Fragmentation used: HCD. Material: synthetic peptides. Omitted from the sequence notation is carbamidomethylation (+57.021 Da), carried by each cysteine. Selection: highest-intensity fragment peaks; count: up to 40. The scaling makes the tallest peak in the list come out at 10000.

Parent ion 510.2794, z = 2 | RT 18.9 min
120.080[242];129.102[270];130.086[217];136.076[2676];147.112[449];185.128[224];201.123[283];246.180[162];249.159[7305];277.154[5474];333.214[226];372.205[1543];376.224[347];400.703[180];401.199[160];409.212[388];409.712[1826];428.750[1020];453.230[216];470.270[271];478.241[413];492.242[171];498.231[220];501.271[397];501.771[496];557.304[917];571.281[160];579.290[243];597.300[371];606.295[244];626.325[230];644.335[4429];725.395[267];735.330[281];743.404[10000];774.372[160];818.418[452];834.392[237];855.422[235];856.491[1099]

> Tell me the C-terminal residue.
Lysine, written K.

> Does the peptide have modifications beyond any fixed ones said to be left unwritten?
No, none to report.

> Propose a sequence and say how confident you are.
YLVSSHSVK
Probability: 0.99
Runners-up: nothing close

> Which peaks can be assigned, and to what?
y1-H2O at 129.10; y1-NH3 at 130.09; Imm-Y at 136.08; y1 at 147.11; y2 at 246.18; a2 at 249.16; b2 at 277.15; y3 at 333.21; y7++ at 372.21; b3 at 376.22; y8++ at 428.75; y4 at 470.27; precursor-H2O++ at 501.27; precursor-NH3++ at 501.77; y5 at 557.30; y6-H2O at 626.33; y6 at 644.34; y7-H2O at 725.40; y7 at 743.40; b7 at 774.37; b8-H2O at 855.42; y8 at 856.49

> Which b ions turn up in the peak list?
b2, b3 and b7.

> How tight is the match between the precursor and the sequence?
Calc. m/z 510.2796, error -0.5 ppm.

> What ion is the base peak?
mz=743.404; ion=y7; description=the last 7 residues (VSSHSVK), charge 1+

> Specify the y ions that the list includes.
y1, y2, y3, y4, y5, y6, y7 and y8.